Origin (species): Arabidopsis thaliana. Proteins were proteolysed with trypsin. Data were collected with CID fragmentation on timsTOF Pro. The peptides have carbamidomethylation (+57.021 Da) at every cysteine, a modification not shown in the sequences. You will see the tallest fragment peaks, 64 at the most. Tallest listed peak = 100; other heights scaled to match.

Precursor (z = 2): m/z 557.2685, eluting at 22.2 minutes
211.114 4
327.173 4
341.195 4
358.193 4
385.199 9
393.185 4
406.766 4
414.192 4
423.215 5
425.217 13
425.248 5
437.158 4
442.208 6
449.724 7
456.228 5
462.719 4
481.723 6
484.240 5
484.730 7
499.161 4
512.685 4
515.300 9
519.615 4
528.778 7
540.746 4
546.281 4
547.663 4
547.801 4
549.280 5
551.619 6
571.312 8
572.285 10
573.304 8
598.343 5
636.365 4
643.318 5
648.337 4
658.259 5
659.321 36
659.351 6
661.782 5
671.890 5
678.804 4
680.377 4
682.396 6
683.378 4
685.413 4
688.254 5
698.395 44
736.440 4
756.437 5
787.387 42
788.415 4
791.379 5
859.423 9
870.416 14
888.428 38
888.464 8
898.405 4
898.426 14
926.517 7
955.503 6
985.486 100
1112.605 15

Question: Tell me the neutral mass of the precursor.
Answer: Neutral mass: 1112.522 Da; formula: (m/z − 1.00728) × 2.

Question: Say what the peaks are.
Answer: [(425.217, "y3 +SYR"), (572.285, "y4 +F"), (659.321, "y5 +S"), (787.387, "y6 +Q"), (888.428, "y7 +T"), (985.486, "y8 +P"), (327.173, "b4"), (870.416, "y7-H2O"), (484.240, "y8-H2O++"), (484.730, "y8-NH3++")]

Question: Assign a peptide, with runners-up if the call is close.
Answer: GAPTQSFSYR (confidence 99%)

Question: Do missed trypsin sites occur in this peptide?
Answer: Missed sites: 0.

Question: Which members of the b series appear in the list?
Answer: b4.

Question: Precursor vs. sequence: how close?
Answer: Theory gives m/z 557.2698; the error is then -2.4 ppm.